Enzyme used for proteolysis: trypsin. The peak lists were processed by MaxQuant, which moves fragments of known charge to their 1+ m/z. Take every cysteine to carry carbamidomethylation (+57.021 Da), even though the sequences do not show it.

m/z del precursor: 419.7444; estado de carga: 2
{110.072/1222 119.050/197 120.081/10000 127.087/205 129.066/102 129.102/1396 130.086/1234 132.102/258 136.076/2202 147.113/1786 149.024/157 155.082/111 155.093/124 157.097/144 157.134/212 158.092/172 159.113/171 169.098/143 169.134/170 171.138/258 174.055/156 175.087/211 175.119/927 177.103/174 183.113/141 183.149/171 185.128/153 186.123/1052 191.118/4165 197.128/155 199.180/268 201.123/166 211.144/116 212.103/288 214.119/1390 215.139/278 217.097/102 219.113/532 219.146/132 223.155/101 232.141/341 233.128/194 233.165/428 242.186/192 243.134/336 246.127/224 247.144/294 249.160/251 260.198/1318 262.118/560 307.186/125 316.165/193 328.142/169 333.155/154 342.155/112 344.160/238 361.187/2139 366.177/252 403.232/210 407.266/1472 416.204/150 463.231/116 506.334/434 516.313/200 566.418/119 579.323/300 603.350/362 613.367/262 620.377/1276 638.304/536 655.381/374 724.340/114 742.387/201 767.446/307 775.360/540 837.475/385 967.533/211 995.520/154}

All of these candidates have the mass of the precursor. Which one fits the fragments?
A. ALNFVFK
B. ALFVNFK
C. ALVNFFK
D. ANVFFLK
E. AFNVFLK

Option E. The number of matched b and y ions is 3 for A, 3 for B, 3 for C, 4 for D and 8 for E.

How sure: 0.99
Ions assigned: {"147.113": "y1", "260.198": "y2", "407.266": "y3", "506.334": "y4", "620.377": "y5", "767.446": "y6", "219.113": "b2", "333.155": "b3", "129.102": "y1-H2O", "130.086": "y1-NH3", "242.186": "y2-H2O", "603.350": "y5-NH3", "191.118": "a2", "186.123": "int(NV-CO)", "214.119": "int(NV)", "247.144": "int(VF)", "262.118": "int(FN)", "361.187": "int(FNV)", "120.081": "Imm-F"}